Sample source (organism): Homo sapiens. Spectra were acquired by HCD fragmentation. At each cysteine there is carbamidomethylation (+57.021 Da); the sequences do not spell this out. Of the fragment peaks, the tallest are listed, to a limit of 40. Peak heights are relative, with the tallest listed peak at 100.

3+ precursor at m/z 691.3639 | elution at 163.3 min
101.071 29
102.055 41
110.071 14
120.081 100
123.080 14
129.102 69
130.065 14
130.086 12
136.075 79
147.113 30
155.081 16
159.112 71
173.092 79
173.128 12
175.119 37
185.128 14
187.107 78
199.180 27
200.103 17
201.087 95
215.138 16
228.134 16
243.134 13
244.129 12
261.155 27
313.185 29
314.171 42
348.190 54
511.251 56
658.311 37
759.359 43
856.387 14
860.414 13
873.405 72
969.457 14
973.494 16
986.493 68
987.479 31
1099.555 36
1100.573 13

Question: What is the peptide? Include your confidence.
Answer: AEIAQLM[Oxidation]SLIINTFYSNK, very strong

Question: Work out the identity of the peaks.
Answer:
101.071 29 Imm-Q
102.055 41 Imm-E
110.071 14 n/a
120.081 100 Imm-F
123.080 14 n/a
129.102 69 y1-H2O
130.065 14 n/a
130.086 12 y1-NH3
136.075 79 Imm-Y
147.113 30 y1
155.081 16 n/a
159.112 71 n/a
173.092 79 a2
173.128 12 n/a
175.119 37 n/a
185.128 14 int IA
187.107 78 n/a
199.180 27 n/a
200.103 17 int AQ
201.087 95 b2
215.138 16 int EI-CO
228.134 16 int IN
243.134 13 int EI
244.129 12 y2-NH3
261.155 27 y2
313.185 29 int IAQ
314.171 42 b3
348.190 54 y3
511.251 56 y4
658.311 37 y5
759.359 43 y6
856.387 14 y7-NH3
860.414 13 b8
873.405 72 y7
969.457 14 y8-NH3
973.494 16 b9
986.493 68 y8
987.479 31 n/a
1099.555 36 n/a
1100.573 13 n/a

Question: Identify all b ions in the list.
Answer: b2, b3, b8 and b9.